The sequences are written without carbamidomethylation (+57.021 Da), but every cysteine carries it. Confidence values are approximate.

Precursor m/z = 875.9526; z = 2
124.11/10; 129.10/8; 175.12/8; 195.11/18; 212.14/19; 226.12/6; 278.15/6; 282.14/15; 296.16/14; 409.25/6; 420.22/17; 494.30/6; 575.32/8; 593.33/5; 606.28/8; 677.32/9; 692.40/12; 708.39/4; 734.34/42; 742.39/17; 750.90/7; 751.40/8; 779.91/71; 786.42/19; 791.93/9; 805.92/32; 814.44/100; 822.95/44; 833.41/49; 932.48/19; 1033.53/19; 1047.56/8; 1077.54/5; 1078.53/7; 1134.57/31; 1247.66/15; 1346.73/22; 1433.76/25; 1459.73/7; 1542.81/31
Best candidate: [+42.0106]-M[+15.9949]KSVITTVVGAADSASR
Conf.: 0.98
Not ruled out: none found
Elemental formula: C72H127N21O27S
Monoisotopic mass: 1749.8931 Da
Bond coverage: 12 of 16
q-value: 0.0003
Fragment assignments: 175.12: y(1), 420.22: y(4), 606.28: y(6), 677.32: y(7), 734.34: y(8), 833.41: y(9), 932.48: y(10), 1033.53: y(11), 1134.57: y(12), 1247.66: y(13), 1346.73: y(14), 1433.76: y(15)

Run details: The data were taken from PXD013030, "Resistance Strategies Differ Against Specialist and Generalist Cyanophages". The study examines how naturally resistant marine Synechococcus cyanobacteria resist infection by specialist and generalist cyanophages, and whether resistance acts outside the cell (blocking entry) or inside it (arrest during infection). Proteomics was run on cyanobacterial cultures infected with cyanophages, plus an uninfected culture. Sample conditions: organism: Synechococcus; treatment: cyanophage infection. Enzymatic digestion was performed using trypsin. Instrument = Q Exactive; fragmentation = HCD.